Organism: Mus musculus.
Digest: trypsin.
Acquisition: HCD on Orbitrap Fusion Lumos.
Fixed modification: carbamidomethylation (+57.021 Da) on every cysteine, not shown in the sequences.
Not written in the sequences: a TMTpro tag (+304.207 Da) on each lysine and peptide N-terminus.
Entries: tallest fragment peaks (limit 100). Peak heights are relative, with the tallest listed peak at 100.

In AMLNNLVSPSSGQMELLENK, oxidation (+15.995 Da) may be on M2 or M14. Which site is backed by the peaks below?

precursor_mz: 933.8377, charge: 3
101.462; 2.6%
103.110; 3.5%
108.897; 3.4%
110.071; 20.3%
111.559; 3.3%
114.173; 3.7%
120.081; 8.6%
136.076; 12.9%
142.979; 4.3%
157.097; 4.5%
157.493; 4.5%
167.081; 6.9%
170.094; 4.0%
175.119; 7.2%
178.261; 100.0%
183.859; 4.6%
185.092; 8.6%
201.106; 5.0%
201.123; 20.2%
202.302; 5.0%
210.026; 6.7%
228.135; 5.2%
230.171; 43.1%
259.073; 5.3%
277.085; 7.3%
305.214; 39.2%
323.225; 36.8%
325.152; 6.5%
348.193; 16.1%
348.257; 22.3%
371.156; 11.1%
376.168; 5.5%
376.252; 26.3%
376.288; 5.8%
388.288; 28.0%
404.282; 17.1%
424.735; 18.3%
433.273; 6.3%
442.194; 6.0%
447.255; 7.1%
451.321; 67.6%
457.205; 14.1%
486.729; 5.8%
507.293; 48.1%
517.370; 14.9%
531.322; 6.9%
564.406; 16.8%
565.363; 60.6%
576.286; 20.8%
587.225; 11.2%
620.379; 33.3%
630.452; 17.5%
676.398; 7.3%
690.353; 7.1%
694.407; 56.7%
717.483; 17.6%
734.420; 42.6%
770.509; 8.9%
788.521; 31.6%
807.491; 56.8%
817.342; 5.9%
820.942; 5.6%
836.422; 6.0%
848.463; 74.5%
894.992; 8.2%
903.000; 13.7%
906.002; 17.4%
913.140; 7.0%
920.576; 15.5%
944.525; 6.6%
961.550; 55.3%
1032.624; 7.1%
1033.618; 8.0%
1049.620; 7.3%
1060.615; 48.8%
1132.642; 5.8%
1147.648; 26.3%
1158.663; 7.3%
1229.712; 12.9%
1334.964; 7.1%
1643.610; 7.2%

The modification is assigned to M14: AMLNNLVSPSSGQM(+15.99)ELLENK. Modification at M14 explains b5 at 848.463, b6 at 961.550 and b7 at 1060.615; modification at M2 does not.

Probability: 0.99
Fragment annotation:
ion	m/z
y1	451.321
y2	565.363
y3	694.407
y4	807.491
y5	920.576
y6	1049.620
b1	376.252
b2	507.293
b3	620.379
b4	734.420
b5	848.463
b6	961.550
b7	1060.615
b8	1147.648
y3-H2O	676.398
b6-NH3	944.525
a1	348.257
a7	1032.624
int. SP-CO	157.097
int. SP-H2O	167.081
int. SP	185.092
int. LN	228.135
int. M(+15.99)E-H2O	259.073
int. M(+15.99)E	277.085
int. PSSGQ	457.205
whole tag	305.214
a7+i	1033.618